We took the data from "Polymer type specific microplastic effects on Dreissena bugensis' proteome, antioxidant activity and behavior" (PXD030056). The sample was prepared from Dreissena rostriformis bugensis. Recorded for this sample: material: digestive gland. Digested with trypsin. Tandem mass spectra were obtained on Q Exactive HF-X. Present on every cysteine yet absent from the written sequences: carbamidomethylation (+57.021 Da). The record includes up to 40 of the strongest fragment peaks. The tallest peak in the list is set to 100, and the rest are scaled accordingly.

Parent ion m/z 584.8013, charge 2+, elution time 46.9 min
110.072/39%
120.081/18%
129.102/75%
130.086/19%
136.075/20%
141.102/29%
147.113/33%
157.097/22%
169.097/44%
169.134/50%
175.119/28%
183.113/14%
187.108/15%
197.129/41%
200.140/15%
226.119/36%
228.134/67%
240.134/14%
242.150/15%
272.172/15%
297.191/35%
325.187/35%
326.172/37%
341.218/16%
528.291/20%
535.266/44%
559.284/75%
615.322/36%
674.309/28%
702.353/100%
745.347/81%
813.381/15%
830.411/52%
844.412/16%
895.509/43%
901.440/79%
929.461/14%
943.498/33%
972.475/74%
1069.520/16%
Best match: VPAGVADAREPS
Assignment confidence: confident
Calculated monoisotopic mass: 1167.5884 Da
Precursor mass error: -0.3 ppm
Bonds covered: 7 of 11
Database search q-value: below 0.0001
From protein: 2Fe-2S ferredoxin-type domain-containing protein (DPMN_128435, A0A9D4H3X0)
Observed mass: 1167.588 Da
Annotated peaks:
169.134 a2
197.129 b2
226.119 internal PAG
228.134 internal AGV
297.191 a4
325.187 b4
535.266 y11^2+
559.284 y5
674.309 y6
745.347 y7
844.412 y8
901.440 y9
972.475 y10
1069.520 y11